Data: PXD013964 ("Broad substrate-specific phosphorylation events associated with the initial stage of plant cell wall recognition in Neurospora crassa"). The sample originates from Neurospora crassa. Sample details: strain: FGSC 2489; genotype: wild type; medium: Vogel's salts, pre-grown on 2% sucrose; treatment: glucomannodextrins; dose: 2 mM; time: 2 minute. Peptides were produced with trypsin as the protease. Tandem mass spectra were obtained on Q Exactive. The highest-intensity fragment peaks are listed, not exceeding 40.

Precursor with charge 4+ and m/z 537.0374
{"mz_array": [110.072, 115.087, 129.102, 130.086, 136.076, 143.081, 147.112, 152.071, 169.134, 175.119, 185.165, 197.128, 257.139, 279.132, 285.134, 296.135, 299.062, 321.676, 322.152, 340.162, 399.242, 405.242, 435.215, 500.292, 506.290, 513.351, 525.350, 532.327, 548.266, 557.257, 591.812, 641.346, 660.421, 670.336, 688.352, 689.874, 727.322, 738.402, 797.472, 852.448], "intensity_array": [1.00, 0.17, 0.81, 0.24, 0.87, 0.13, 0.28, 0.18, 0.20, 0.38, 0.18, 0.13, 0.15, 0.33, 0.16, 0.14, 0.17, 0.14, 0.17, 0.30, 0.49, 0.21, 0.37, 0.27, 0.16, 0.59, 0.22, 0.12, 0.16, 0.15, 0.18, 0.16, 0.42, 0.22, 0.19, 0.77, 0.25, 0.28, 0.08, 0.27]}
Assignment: PAHHNLPPVSSRPPPSPTTR 90%
Elemental formula: C94H149N31O27 | Theoretical neutral mass: 2144.1239 Da | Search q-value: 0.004 | Protein match: EF hand domain-containing protein (pef-1, V5IQJ2) | Protein's organism: Neurospora crassa | Neutral mass: 2144.120 Da | Order not shown by the fragments: P1-N5, S10-R12, P13-T19
Marked peaks: imm(H) (110.072), y1 (175.119), b5^2 (279.132), b5 (557.257), y11^2 (591.812), y12^2 (641.346), b6 (670.336), y13^2 (689.874), y14^2 (738.402), y8 (852.448)